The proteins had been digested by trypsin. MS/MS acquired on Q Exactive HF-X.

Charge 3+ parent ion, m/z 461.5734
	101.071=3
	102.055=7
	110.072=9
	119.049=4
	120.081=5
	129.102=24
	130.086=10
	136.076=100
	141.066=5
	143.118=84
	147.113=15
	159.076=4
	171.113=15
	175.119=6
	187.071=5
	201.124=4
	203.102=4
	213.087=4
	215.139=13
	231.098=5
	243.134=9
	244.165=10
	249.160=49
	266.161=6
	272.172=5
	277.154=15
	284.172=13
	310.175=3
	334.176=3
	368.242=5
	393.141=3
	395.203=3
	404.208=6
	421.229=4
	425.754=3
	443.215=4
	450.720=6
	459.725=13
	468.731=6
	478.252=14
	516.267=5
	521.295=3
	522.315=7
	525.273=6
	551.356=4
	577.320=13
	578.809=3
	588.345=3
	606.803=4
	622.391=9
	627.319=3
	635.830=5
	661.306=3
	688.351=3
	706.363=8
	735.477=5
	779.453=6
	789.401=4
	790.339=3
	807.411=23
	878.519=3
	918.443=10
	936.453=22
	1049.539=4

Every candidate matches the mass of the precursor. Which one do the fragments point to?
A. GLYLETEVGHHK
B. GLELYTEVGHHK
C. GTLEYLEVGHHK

Selected: A, GLYLETEVGHHK. Matched ions (b and y): 15 for A, 10 for B and 7 for C.

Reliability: 99%
Explained peaks: 136.076: imm. Y, 143.118: a2, 249.160: int(LY-CO), 129.102: y1-H2O, 807.411: y7, 936.453: y8, 147.113: y1, 277.154: int(LY), 171.113: b2, 478.252: y4, 459.725: y8-H2O 2+, 284.172: y2, 577.320: y5, 215.139: int(LE-CO), 918.443: y8-H2O, 130.086: y1-NH3, 110.072: imm. H, 243.134: int(LE), 706.363: y6, 102.055: imm. E, 525.273: y9 2+, 266.161: y2-H2O, 404.208: y7 2+, 468.731: y8 2+, 231.098: int(ET), 516.267: y9-H2O 2+, 789.401: y7-H2O, 421.229: y3, 606.803: y10 2+, 213.087: int(ET-H2O), 203.102: int(ET-CO), 1049.539: y9, 395.203: y7-H2O 2+, 688.351: y6-H2O, 334.176: b3